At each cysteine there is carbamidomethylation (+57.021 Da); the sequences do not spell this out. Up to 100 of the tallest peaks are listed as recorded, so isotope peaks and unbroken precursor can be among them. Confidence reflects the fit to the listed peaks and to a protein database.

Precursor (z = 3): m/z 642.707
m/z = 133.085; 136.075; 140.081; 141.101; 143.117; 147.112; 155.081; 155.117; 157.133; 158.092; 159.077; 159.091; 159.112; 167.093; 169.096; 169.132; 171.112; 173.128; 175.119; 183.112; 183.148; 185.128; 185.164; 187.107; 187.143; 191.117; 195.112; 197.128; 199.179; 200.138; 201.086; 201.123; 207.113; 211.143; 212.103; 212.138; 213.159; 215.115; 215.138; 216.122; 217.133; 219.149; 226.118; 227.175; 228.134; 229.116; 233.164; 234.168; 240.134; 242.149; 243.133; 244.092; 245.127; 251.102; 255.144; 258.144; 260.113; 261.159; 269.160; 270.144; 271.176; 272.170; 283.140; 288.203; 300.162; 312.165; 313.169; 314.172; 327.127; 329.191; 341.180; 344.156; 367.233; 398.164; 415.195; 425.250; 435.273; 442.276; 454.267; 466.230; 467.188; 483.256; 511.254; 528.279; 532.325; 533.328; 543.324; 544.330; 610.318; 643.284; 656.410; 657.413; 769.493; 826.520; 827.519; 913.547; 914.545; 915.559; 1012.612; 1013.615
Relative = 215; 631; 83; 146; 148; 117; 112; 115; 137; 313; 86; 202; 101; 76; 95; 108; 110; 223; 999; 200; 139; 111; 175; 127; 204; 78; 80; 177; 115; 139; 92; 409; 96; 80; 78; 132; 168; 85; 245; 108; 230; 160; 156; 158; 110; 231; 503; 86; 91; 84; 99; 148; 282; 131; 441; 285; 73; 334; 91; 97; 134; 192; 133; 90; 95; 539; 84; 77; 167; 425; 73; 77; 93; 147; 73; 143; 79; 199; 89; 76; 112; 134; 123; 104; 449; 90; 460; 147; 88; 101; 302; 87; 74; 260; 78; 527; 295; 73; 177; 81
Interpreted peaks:
175.119 y(1)
272.170 y(2)
329.191 y(3)
442.276 y(4)
543.324 y(5)
656.410 y(6)
769.493 y(7)
826.520 y(8)
913.547 y(9)
1012.612 y(10)
300.162 b(3)
415.195 b(4)
528.279 b(5)
158.092 y(1)-NH3
255.144 y(2)-NH3
312.165 y(3)-NH3
425.250 y(4)-NH3
283.140 b(3)-NH3
398.164 b(4)-NH3
511.254 b(5)-NH3
610.318 b(6)-NH3
240.134 int. SGL-H2O
258.144 int. SGL
344.156 int. GK(carb)D
313.169 y(3)-NH3 M+1
544.330 y(5) M+1
657.413 y(6) M+1
827.519 y(8) M+1
914.545 y(9) M+1
1013.615 y(10) M+1
Proposed sequence: AGK(carb)DLVSSLVSGLLTIGPR - likely, 75%; alternatively (carb)-AGKDLVSSLVSGLLTIGPR - unlikely, 15%

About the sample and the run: Digestion of the proteins employed trypsin. Fragmentation method: HCD.